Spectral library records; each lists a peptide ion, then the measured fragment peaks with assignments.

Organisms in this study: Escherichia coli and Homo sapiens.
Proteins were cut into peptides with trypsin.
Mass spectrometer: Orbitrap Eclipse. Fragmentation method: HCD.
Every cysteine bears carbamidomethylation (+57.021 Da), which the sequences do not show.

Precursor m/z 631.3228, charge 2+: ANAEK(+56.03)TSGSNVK
110.0711 (5)
129.1021 (17) <y1-H2O>
130.0862 (6) <y1-NH3>
140.1068 (34)
141.0657 (7)
147.1126 (13) <y1>
155.0815 (5)
158.0922 (10) <a2>
169.0606 (12) <b2-NH3>
173.0920 (8) <internal AE-CO>
173.1280 (4)
175.1187 (23)
181.5456 (17)
181.5556 (7)
186.0871 (50) <b2>
201.0870 (10) <internal AE>
212.1028 (8)
240.0979 (6) <b3-NH3>
246.1811 (8) <y2>
257.1245 (30) <b3>
274.1874 (15)
286.1760 (4) <internal K(+56.03)T>
289.1619 (5)
296.1606 (6) <y6^2>
297.1199 (4) <internal NAE-H2O>
314.1710 (5) <internal EK(+56.03)>
315.1297 (7) <internal NAE>
341.1459 (10)
358.1719 (5) <a4>
360.2235 (7) <y3>
367.1984 (7) <internal AEK(+56.03)-H2O>
369.1403 (8) <b4-NH3>
372.1885 (5)
385.2086 (9) <internal AEK(+56.03)>
386.1663 (7) <b4>
388.1822 (5)
429.7376 (4) <y8-H2O^2>
436.2295 (8)
438.7430 (10) <y8^2>
447.2564 (5) <y4>
494.2601 (5) <y9-H2O^2>
504.2774 (15) <y5>
520.7734 (11)
530.7737 (7)
538.7838 (7) <y10^2>
546.2513 (5)
564.2896 (11)
570.2873 (4) <b5>
591.3098 (47) <y6>
601.2864 (4)
614.3545 (6)
622.8127 (5) <parent-NH3^2>
674.3448 (4) <y7-H2O>
692.3565 (100) <y7>
803.3890 (5)
820.4061 (14)
858.4706 (8) <y8-H2O>
876.4780 (58) <y8>
932.4430 (5)
948.4658 (6)
987.5102 (9) <y9-H2O>
1005.5205 (31) <y9>
1076.5568 (23) <y10>
1201.5692 (4)
Estimated confidence: high

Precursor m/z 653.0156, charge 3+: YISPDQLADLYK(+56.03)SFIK
120.0806 (18) <immonium F>
129.1020 (14) <y1-H2O>
130.0860 (14) <y1-NH3>
136.0754 (84) <immonium Y>
140.1067 (41)
147.1126 (30) <y1>
157.1331 (7)
169.1335 (8)
175.1187 (8)
181.5467 (34)
185.0917 (7) <internal SP>
197.1279 (7)
201.1231 (18) <internal IS>
213.0867 (11) <internal PD>
230.1134 (8)
235.1074 (9) <internal SF>
242.1494 (7) <internal QL>
249.1595 (85) <a2>
254.1501 (7) <internal K(+56.03)S-H2O>
260.1969 (17) <y2>
272.1601 (9) <internal K(+56.03)S>
277.1544 (34) <b2>
300.1188 (16) <internal SPD>
300.1554 (13) <internal LAD>
317.1455 (11)
341.1455 (43) <internal PDQ>
348.1914 (18) <internal YK(+56.03)>
352.6654 (10)
355.0698 (6)
359.0285 (9)
361.0249 (8)
364.1866 (15) <b3>
401.2186 (8) <internal K(+56.03)SF-H2O>
407.2653 (16) <y3>
409.2081 (9)
417.2132 (12) <internal YK(+56.03)S-H2O>
419.2284 (11) <internal K(+56.03)SF>
421.2444 (15) <y6^2>
428.1778 (28) <internal SPDQ>
431.0871 (12)
435.2233 (11) <internal YK(+56.03)S>
454.2293 (11) <internal PDQL>
494.2974 (53) <y4>
541.2608 (11)
564.2827 (7)
576.2665 (9) <b5>
593.2955 (6)
594.2914 (10)
640.2944 (26) <internal PDQLAD>
678.4182 (83) <y5>
686.3144 (7) <b6-H2O>
687.3073 (9)
704.3250 (56) <b6>
727.3265 (20)
800.3847 (7) <b7-NH3>
817.4074 (17) <b7>
840.9487 (6) <y14^2>
841.4800 (100) <y6>
954.5646 (27) <y7>
1003.4734 (25) <b9>
1069.5918 (77) <y8>
1116.5560 (7) <b10>
1140.6292 (49) <y9>
1253.7134 (12) <y10>
Estimated confidence: high